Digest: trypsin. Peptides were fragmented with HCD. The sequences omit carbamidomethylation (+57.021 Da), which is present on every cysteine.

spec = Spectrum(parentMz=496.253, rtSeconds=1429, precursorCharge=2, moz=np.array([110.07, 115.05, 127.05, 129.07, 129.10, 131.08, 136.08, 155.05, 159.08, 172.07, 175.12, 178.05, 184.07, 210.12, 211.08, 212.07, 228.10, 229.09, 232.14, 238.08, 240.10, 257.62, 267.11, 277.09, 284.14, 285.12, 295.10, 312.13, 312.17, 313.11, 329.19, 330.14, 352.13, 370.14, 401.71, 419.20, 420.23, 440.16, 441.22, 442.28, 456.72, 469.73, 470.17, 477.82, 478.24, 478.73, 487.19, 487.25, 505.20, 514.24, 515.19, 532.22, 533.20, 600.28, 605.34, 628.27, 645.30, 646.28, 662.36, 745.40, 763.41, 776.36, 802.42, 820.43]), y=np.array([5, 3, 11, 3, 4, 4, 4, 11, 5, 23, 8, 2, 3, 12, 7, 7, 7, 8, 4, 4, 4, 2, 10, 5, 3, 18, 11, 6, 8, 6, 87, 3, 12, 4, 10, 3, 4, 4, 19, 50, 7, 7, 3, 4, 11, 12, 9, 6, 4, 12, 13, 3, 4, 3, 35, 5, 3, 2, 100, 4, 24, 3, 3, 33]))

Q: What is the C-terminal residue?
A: R, arginine.

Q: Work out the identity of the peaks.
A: y1 +R (175.12) | y2 +G (232.14) | y3 +P (329.19) | y4 +L (442.28) | y5 +Y (605.34) | y6 +G (662.36) | y7 +T (763.41) | y8 +G (820.43) | b2 +GN (172.07) | b3 +G (229.09) | b4 +T (330.14) | y3-NH3 (312.17) | y7-H2O (745.40) | y8-H2O (802.42) | y8-H2O^2 (401.71) | b2-NH3 (155.05) | b3-H2O (211.08) | b3-NH3 (212.07) | b4-H2O (312.13) | b4-NH3 (313.11) | b5-NH3 (370.14) | b6-H2O (532.22) | b6-NH3 (533.20) | b7-H2O (645.30) | b7-NH3 (646.28) | prec-H2O^2 (487.25) | int(GT-CO) (131.08) | int(GT) (159.08) | imm. Y (136.08)

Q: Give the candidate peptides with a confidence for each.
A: GNGTGYLPGR
Confidence: very strong, 99%

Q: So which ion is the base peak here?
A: mz=662.36; ion=y6; description=the last 6 residues (GYLPGR), charge 1+

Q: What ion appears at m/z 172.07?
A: The ion b2 accounts for m/z 172.07: the first 2 residues (GN), charge 1+.

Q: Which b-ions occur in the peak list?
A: b2, b3 and b4.

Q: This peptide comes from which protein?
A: Rho-related BTB domain-containing protein 2 (RHOBTB2, Q9BYZ6), residues 373 to 382.